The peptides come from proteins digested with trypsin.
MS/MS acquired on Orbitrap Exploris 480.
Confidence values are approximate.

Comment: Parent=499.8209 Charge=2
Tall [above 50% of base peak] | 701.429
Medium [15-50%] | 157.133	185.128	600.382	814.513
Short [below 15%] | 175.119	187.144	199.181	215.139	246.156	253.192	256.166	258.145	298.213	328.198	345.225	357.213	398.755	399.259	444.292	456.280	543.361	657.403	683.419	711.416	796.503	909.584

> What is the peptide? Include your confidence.
ALITGVVVAR
Certainty: high, 99%
Competing matches: none

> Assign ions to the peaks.
a2 (157.133); y1 (175.119); b2 (185.128); internal-IT-28 (187.144); internal-IT (215.139); y2 (246.156); internal-GVV (256.166); internal-TGV (258.145); b3 (298.213); y3-17 (328.198); y3 (345.225); internal-TGVV (357.213); y8-18^2 (398.755); b4 (399.259); y4 (444.292); b5 (456.280); y5 (543.361); y6 (600.382); y7-18 (683.419); y7 (701.429); y8-18 (796.503); y8 (814.513); y9-18 (909.584)

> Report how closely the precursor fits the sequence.
A theoretical m/z of 499.8215 puts the error at -1.2 ppm.

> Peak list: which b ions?
b2, b3, b4 and b5.